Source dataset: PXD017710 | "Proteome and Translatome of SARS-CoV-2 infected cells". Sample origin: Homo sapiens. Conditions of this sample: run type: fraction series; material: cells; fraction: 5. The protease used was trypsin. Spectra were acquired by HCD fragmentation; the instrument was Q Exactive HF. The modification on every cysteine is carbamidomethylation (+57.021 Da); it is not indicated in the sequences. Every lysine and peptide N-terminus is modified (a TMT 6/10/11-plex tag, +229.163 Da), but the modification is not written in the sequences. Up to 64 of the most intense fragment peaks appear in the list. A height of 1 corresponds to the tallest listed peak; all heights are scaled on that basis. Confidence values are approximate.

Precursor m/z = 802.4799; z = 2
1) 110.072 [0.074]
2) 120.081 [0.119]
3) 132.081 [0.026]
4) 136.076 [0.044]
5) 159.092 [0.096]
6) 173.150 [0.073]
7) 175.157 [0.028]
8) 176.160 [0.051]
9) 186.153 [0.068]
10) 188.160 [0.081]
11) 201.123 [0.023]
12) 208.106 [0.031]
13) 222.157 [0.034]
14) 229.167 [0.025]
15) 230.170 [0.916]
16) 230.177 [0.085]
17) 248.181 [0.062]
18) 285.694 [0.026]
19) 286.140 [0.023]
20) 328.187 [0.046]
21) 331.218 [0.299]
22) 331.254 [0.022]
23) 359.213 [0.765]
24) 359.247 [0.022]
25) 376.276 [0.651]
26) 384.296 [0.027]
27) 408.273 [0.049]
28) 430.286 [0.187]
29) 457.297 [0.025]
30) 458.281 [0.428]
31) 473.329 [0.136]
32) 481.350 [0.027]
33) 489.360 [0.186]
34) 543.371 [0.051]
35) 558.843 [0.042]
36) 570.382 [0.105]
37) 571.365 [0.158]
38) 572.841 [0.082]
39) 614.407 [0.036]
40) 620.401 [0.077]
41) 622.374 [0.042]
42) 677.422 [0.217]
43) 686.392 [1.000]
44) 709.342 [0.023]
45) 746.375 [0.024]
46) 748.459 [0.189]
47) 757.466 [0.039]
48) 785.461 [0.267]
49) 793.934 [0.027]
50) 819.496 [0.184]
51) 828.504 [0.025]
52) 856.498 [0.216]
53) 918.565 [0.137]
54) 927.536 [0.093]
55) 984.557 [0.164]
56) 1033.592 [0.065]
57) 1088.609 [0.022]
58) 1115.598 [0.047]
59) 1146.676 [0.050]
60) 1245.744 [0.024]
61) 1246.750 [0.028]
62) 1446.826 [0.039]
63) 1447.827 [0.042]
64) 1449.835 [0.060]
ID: EVLDVAAGMIK
How sure: very high, 99%
PTMs: only the fixed ones; Elemental formula: C66[13C]8H128N14[15N]2O20S; Mass error: +2.0 ppm; Share of listed intensity explained: 79%; Bond coverage: 10 of 10; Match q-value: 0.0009; Organism: Homo sapiens; Order taken from the database: none
Marked peaks: {"b4": 686.392, "tag ion": 230.170, "b1": 359.213, "y1": 376.276, "b2": 458.281, "a1": 331.218, "b5": 785.461, "y4": 677.422, "b6": 856.498, "y5": 748.459, "a2": 430.286, "y2": 489.360, "y6": 819.496, "b8": 984.557, "b3": 571.365, "y7": 918.565, "b7": 927.536, "y3": 620.401, "y8": 1033.592, "a3": 543.371, "y9": 1146.676, "b9": 1115.598, "internal-VLD": 328.187, "a5": 757.466, "y10 iso1": 1246.750, "a6": 828.504, "y10": 1245.744, "internal-DVA": 286.140, "y1-NH3": 359.247}